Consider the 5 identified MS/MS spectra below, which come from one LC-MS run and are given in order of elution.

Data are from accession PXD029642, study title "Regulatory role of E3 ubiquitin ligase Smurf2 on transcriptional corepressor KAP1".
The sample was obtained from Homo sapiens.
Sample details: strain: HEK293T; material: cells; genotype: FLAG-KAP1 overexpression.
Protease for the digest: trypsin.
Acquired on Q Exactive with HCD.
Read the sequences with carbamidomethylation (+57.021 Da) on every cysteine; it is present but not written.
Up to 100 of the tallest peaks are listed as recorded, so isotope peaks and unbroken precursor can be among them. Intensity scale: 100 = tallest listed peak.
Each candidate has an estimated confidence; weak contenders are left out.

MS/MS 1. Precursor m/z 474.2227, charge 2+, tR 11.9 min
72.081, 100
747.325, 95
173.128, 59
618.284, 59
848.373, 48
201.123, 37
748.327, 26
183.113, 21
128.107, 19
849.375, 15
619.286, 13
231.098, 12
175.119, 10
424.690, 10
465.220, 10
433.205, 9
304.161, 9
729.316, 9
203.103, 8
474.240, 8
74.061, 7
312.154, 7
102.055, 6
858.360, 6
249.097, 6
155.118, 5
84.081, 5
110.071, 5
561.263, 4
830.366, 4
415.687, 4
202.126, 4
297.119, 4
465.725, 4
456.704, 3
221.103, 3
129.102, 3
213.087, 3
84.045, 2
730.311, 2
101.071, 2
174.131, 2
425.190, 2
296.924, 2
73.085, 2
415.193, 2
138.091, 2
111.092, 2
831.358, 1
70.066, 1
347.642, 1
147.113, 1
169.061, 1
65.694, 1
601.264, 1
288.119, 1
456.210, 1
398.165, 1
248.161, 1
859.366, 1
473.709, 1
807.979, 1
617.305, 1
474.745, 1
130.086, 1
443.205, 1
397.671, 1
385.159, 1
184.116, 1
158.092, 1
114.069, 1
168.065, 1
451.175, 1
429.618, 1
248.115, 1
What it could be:
- VTEGQQ(+0.98)ER, probable
Modifications: deamidation on Q6; Share of listed intensity explained: 86%; Taxon: Homo sapiens; Observed mass: 946.431 Da
Peak assignments:
* 72.081 = V immonium
* 73.085 = V immonium iso1
* 74.061 = T immonium
* 84.045 = E-18 immonium
* 101.071 = Q immonium
* 102.055 = E immonium
* 158.092 = y1-17
* 173.128 = a2
* 174.131 = a2 iso1
* 175.119 = y1
* 183.113 = b2-18
* 184.116 = b2-18 iso1
* 201.123 = b2
* 202.126 = b2 iso1
* 203.103 = internal-TE-28
* 213.087 = internal-TE-18
* 231.098 = internal-TE
* 288.119 = internal-TEG
* 304.161 = y2
* 312.154 = b3-18
* 415.193 = y3-18
* 415.687 = y7-18^2
* 424.690 = y7^2
* 425.190 = y7^2 iso1
* 433.205 = y3
* 465.220 = precursor-18^2
* 465.725 = precursor-18^2 iso1
* 561.263 = y4
* 618.284 = y5
* 619.286 = y5 iso1
* 729.316 = y6-18
* 747.325 = y6
* 748.327 = y6 iso1
* 830.366 = y7-18
* 848.373 = y7
* 849.375 = y7 iso1

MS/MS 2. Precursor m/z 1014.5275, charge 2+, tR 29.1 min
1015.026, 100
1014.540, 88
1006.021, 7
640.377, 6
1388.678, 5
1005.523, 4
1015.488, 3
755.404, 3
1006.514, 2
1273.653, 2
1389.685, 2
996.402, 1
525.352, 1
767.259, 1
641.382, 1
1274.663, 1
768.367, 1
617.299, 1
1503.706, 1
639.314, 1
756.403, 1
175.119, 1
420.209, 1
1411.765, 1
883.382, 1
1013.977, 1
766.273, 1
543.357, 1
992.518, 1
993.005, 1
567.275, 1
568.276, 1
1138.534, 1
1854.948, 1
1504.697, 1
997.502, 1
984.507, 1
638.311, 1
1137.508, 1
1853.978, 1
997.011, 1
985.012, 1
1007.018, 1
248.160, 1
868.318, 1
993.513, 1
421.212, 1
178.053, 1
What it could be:
- GRVLVN(+0.98)DAQKVTEGQQER, probable
Modifications: deamidation on N6; Share of listed intensity explained: 17%; Taxon: Homo sapiens; Observed mass: 2027.040 Da
Peak assignments:
* 175.119 = y1
* 525.352 = b5
* 617.299 = y5
* 640.377 = b6
* 641.382 = b6 iso1
* 755.404 = b7
* 756.403 = b7 iso1
* 1005.523 = precursor-18^2
* 1006.021 = precursor-17^2
* 1006.514 = precursor-17^2 iso1
* 1007.018 = precursor-17^2 iso2
* 1273.653 = y11
* 1274.663 = y11 iso1
* 1388.678 = y12
* 1389.685 = y12 iso1
* 1411.765 = b13
* 1503.706 = y13
* 1504.697 = y13 iso1

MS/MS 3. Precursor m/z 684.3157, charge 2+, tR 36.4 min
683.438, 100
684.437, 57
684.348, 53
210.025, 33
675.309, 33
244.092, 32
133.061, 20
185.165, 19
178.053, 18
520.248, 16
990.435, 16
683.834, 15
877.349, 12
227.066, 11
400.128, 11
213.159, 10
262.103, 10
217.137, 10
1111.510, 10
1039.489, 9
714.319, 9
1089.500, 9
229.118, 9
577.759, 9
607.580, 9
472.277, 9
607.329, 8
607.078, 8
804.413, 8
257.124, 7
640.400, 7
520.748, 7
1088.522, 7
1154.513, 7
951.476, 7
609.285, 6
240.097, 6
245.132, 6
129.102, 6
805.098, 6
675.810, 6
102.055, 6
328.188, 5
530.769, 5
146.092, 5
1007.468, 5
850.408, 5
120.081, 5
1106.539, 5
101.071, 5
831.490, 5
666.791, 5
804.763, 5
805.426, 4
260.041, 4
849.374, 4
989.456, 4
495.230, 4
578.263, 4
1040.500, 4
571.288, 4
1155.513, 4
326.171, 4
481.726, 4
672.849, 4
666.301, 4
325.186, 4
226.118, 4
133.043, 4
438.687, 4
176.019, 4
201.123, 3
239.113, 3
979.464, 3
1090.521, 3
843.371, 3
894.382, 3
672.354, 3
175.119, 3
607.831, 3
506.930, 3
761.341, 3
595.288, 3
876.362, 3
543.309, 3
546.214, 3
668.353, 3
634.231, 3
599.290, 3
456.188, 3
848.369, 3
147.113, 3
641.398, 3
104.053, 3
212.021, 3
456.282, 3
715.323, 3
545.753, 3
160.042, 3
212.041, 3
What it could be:
- QQCFSKDIVEN, secure
Modifications: only the fixed ones; Share of listed intensity explained: 31%; Taxon: Homo sapiens; Observed mass: 1366.617 Da
Peak assignments:
* 101.071 = a1
* 102.055 = E immonium
* 120.081 = F immonium
* 133.043 = C(cam) immonium
* 133.061 = y1
* 239.113 = b2-18
* 240.097 = b2-17
* 244.092 = y2-18
* 257.124 = b2
* 262.103 = y2
* 328.188 = internal-DIV
* 400.128 = b3-17
* 438.687 = b7-18^2
* 456.282 = internal-KDIV
* 495.230 = b8-18^2
* 546.214 = b4-18
* 609.285 = b10-18^2
* 634.231 = b5-17
* 675.309 = precursor-18^2
* 675.810 = precursor-18^2 iso1
* 761.341 = b6-18
* 804.413 = y7
* 876.362 = b7-18
* 877.349 = b7-17
* 894.382 = b7
* 951.476 = y8
* 979.464 = a8
* 989.456 = b8-18
* 990.435 = b8-17
* 1007.468 = b8
* 1088.522 = b9-18
* 1089.500 = b9-17
* 1106.539 = b9
* 1111.510 = y9

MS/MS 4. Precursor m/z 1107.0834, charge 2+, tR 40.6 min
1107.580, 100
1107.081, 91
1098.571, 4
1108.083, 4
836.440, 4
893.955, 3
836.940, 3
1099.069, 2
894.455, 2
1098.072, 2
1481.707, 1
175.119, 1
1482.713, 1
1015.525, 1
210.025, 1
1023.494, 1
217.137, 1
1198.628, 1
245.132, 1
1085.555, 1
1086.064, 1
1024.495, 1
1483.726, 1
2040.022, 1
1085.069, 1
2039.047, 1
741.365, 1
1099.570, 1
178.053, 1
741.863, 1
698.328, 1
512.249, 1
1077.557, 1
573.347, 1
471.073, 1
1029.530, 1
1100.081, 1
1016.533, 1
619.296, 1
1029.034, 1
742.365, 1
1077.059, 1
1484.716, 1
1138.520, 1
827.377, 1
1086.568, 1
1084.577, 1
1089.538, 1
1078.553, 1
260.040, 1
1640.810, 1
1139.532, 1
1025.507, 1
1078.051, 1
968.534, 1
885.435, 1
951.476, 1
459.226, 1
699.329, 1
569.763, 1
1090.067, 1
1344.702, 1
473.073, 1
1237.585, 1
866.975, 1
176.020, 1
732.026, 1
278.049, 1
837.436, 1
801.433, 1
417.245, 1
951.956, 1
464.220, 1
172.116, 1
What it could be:
- VLVN(+0.98)DAQKVTEGQQERLER, secure
Modifications: deamidation on N4; Share of listed intensity explained: 94%; Taxon: Homo sapiens; Observed mass: 2212.152 Da
Peak assignments:
* 175.119 = y1
* 417.245 = y3
* 573.347 = y4
* 836.440 = y14^2
* 836.940 = y14^2 iso1
* 837.436 = y14^2 iso2
* 885.435 = y15-17^2
* 893.955 = y15^2
* 894.455 = y15^2 iso1
* 951.476 = y16^2
* 968.534 = b9
* 1015.525 = y8
* 1016.533 = y8 iso1
* 1098.072 = precursor-18^2
* 1098.571 = precursor-17^2
* 1099.069 = precursor-17^2 iso1
* 1099.570 = precursor-17^2 iso2
* 1107.081 = precursor^2
* 1107.580 = precursor^2 iso1
* 1108.083 = precursor^2 iso2
* 1198.628 = b11
* 1640.810 = b15
* 2039.047 = b18

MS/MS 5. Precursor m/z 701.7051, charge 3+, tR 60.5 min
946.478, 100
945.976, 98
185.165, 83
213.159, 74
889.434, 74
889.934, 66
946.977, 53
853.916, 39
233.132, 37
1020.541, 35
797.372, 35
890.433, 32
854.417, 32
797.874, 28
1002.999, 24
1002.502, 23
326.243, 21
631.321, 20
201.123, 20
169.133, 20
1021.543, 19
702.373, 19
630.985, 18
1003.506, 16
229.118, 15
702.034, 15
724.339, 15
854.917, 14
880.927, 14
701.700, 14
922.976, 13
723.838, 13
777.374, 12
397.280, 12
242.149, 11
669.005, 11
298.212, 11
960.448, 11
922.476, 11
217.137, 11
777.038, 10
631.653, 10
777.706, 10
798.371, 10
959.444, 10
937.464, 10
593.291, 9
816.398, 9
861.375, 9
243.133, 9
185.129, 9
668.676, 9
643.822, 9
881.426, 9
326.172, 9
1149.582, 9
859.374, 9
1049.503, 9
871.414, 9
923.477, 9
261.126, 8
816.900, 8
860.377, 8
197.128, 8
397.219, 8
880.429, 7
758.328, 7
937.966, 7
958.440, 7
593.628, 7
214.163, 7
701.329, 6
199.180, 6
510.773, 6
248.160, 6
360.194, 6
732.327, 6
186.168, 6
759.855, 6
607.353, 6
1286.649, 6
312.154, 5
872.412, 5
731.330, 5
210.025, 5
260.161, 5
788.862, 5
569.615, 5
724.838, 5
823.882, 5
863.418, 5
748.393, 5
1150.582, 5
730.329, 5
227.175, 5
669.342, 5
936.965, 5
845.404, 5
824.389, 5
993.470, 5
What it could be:
- VLLALFCHEPCRPLHQL, secure
Modifications: only the fixed ones; Share of listed intensity explained: 75%; Taxon: Homo sapiens; Observed mass: 2102.093 Da
Peak assignments:
* 185.129 = internal-LA
* 185.165 = a2
* 186.168 = a2 iso1
* 199.180 = internal-LL-28
* 213.159 = b2
* 214.163 = b2 iso1
* 227.175 = internal-LL
* 242.149 = y2-18
* 243.133 = y2-17
* 260.161 = y2
* 298.212 = internal-LLA
* 326.243 = b3
* 397.219 = y3
* 397.280 = b4
* 510.773 = y8^2
* 593.291 = y14^3
* 593.628 = y14^3 iso1
* 607.353 = y5
* 630.985 = y15^3
* 631.321 = y15^3 iso1
* 631.653 = y15^3 iso2
* 643.822 = y10^2
* 668.676 = y16^3
* 669.005 = y16^3 iso1
* 669.342 = y16^3 iso2
* 701.700 = precursor^3
* 702.034 = precursor^3 iso1
* 702.373 = precursor^3 iso2
* 723.838 = y11^2
* 724.339 = y11^2 iso1
* 724.838 = y11^2 iso2
* 788.862 = y12-17^2
* 797.372 = y12^2
* 797.874 = y12^2 iso1
* 798.371 = y12^2 iso2
* 845.404 = y13-17^2
* 853.916 = y13^2
* 854.417 = y13^2 iso1
* 854.917 = y13^2 iso2
* 880.429 = y14-18^2
* 880.927 = y14-17^2
* 881.426 = y14-17^2 iso1
* 889.434 = y14^2
* 889.934 = y14^2 iso1
* 890.433 = y14^2 iso2
* 922.476 = b15^2
* 922.976 = b15^2 iso1
* 923.477 = b15^2 iso2
* 936.965 = y15-18^2
* 937.464 = y15-17^2
* 937.966 = y15-17^2 iso1
* 945.976 = y15^2
* 946.478 = y15^2 iso1
* 946.977 = y15^2 iso2
* 1020.541 = y8
* 1021.543 = y8 iso1
* 1149.582 = y9
* 1150.582 = y9 iso1
* 1286.649 = y10